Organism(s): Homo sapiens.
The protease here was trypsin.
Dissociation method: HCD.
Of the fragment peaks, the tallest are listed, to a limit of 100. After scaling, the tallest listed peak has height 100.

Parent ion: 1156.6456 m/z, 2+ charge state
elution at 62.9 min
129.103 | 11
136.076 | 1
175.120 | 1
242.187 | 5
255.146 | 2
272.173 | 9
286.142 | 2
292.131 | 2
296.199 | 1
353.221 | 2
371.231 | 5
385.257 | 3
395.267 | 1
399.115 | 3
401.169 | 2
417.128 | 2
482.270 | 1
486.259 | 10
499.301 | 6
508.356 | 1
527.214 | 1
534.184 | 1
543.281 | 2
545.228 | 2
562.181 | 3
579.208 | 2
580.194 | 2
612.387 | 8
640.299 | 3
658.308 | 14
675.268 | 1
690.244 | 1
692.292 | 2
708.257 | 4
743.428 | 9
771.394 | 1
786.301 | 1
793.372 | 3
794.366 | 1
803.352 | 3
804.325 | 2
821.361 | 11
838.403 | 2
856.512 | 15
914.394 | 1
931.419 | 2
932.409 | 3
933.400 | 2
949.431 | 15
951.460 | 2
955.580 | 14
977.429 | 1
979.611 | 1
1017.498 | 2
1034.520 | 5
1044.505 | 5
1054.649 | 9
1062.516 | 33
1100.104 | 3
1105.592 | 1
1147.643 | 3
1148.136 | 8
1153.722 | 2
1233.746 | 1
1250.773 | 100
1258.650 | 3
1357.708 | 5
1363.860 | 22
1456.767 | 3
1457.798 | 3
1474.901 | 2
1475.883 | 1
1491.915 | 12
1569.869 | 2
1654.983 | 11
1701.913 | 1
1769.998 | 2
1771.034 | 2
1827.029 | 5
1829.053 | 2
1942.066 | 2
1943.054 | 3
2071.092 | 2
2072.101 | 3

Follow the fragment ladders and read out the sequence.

For precursor m/z 1156.6456 and charge 2+: neutral mass 2311.277 Da.

y series (read from the C-terminus; start 19.018, water plus a proton):
y1 175.120: +156.102 = R
y2 272.173: +97.053 = P
y3 385.257: +113.084 = L/I
y4 499.301: +114.044 = N
y5 612.387: +113.086 = L/I
y6 743.428: +131.041 = M
y7 856.512: +113.084 = L/I
y8 955.580: +99.068 = V
y9 1054.649: +99.069 = V
y10 1153.722: +99.073 = V
y11 1250.773: +97.051 = P
y12 1363.860: +113.087 = L/I
y13 1491.915: +128.055 = Q
y14 1654.983: +163.068 = Y
y15 1769.998: +115.015 = D
y16 1827.029: +57.031 = G
y17 1942.066: +115.037 = D
y18 2071.092: +129.026 = E
Taking the last y ion from MH+ leaves 241.19 = maybe K + L/I; order not shown

Take a proton (1.007) as the start and read the b series from the N-terminus:
b2 242.187: +241.180 = maybe K + L/I; order not shown
b3 371.231: +129.044 = E
b4 486.259: +115.028 = D
b5 543.281: +57.022 = G
b6 658.308: +115.027 = D
b8 949.431: +291.123 = maybe Q + Y; order not shown
b9 1062.516: +113.085 = L/I
b ion 1357.708: +295.192 = a stretch of undetermined residues
b ion 1456.767: +99.059 = V
b ion 1569.869: +113.102 = L/I

Sequence with mass gaps: [gap 241.180]EDGDYQLPVVVLMLNLPR. L = Leu or Ile.

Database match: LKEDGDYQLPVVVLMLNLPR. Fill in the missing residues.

LK weighs 241.179, for the gap of 241.180.
Calculated mass 2311.261 Da; observed 2311.277 Da.

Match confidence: 0.99
Peaks accounted for:
* 136.076 = Imm-Y
* 175.120 = y(1)+
* 242.187 = b(2)+
* 255.146 = y(2)-NH3+
* 272.173 = y(2)+
* 292.131 = internal YQ
* 296.199 = internal PVV
* 353.221 = b(3)-H2O+
* 371.231 = b(3)+
* 385.257 = y(3)+
* 395.267 = internal PVVV
* 417.128 = internal EDGD
* 482.270 = y(4)-NH3+
* 486.259 = b(4)+
* 499.301 = y(4)+
* 508.356 = internal PVVVL
* 543.281 = b(5)+
* 612.387 = y(5)+
* 640.299 = b(6)-H2O+
* 658.308 = b(6)+
* 743.428 = y(6)+
* 856.512 = y(7)+
* 931.419 = b(8)-H2O+
* 932.409 = b(8)-NH3+
* 949.431 = b(8)+
* 955.580 = y(8)+
* 1034.520 = a(9)+
* 1044.505 = b(9)-H2O+
* 1054.649 = y(9)+
* 1062.516 = b(9)+
* 1100.104 = y(19)++
* 1147.643 = prec-H2O++
* 1148.136 = prec-NH3++
* 1153.722 = y(10)+
* 1233.746 = y(11)-NH3+
* 1250.773 = y(11)+
* 1357.708 = b(12)+
* 1363.860 = y(12)+
* 1456.767 = b(13)+
* 1474.901 = y(13)-NH3+
* 1491.915 = y(13)+
* 1569.869 = b(14)+
* 1654.983 = y(14)+
* 1769.998 = y(15)+
* 1827.029 = y(16)+
* 1942.066 = y(17)+
* 1943.054 = y(17)+ isotope
* 2071.092 = y(18)+
* 2072.101 = y(18)+ isotope